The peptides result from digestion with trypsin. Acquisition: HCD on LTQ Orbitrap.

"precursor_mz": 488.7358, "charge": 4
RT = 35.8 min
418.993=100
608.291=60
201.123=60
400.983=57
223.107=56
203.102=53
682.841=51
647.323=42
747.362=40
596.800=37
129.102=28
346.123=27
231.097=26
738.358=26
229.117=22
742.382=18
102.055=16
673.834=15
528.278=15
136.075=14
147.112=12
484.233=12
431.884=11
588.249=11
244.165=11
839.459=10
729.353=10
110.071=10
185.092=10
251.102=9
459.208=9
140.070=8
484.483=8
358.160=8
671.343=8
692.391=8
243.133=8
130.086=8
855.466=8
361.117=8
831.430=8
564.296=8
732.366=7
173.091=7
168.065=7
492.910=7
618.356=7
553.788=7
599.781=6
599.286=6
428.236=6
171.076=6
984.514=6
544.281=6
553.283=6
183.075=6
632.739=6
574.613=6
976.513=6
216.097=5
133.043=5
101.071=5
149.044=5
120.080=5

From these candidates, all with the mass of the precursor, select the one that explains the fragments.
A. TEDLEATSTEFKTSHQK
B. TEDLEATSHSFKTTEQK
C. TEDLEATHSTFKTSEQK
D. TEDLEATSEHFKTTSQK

D = TEDLEATSEHFKTTSQK.

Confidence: firm, 99%
What each peak is: 101.071 = imm. Q, 102.055 = imm. E, 110.071 = imm. H, 120.080 = imm. F, 129.102 = y1-H2O, 130.086 = y1-NH3, 147.112 = y1, 173.091 = y3-NH3²⁺, 201.123 = int DL-CO, 203.102 = a2, 216.097 = int SQ, 229.117 = int DL, 231.097 = b2, 243.133 = int LE, 346.123 = b3, 358.160 = int EDL, 431.884 = y11³⁺, 459.208 = b4, 484.233 = p-H2O⁴⁺, 484.483 = p-H2O⁴⁺ iso1, 544.281 = y9-H2O²⁺, 553.283 = y9²⁺, 553.788 = y9²⁺ iso1, 564.296 = y5, 574.613 = y15³⁺, 588.249 = b5, 596.800 = y10²⁺, 647.323 = y11²⁺, 673.834 = y12-H2O²⁺, 682.841 = y12²⁺, 692.391 = y6, 738.358 = y13-H2O²⁺, 747.362 = y13²⁺, 839.459 = y7, 976.513 = y8